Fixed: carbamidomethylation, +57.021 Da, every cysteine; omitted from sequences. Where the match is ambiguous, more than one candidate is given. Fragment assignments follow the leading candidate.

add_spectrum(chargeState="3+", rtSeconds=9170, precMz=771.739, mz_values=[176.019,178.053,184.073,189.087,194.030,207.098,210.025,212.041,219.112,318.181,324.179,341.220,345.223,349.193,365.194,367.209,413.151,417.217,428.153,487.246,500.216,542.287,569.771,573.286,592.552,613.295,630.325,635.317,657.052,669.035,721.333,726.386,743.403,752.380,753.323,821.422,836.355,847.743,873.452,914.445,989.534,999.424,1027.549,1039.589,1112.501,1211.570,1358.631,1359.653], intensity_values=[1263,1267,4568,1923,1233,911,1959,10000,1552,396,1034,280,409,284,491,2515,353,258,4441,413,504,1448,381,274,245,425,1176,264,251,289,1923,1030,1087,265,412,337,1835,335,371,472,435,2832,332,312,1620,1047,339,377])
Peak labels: {"345.223": "y3", "500.216": "y8++", "721.333": "y6", "836.355": "y7", "999.424": "y8", "1112.501": "y9", "1211.570": "y10", "1358.631": "y11"}
Potential peptides: {"IVPYAANLLFVLYDCSEGLR": 0.90}
Molecular formula: C107H165N25O30S | Cleavages seen: 7 of 19 | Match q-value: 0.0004 | Protein match: Multiple inositol polyphosphate phosphatase 1 (LOC106578953, A0A1S3NE73) | Location: 391-410 | Neutral mass: 2312.195 Da | Stretches of unproven order: I1-L9, C15-E17, G18-R20

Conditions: The sample originates from Salmo salar. Recorded for this sample: material: blood plasma. Digestion protease: trypsin. Instrument of acquisition: Q Exactive.